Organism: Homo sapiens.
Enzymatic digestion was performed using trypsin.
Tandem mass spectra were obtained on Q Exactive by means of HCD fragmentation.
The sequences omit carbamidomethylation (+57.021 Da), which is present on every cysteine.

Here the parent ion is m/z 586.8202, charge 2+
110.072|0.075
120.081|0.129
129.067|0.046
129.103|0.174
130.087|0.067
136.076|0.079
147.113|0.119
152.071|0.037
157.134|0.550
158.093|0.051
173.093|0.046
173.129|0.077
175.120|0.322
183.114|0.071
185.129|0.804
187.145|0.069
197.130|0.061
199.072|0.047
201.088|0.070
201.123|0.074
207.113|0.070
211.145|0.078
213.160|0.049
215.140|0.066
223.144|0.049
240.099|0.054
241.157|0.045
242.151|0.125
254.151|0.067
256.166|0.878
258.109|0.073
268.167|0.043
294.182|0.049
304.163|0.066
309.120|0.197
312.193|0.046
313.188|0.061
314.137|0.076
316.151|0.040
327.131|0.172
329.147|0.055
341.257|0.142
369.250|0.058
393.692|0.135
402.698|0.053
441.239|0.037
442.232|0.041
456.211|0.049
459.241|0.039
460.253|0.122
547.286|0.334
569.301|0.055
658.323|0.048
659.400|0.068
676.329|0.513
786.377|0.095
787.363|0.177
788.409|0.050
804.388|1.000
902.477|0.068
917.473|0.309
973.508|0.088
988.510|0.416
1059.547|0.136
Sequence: none found
Measured neutral mass: 1171.626 Da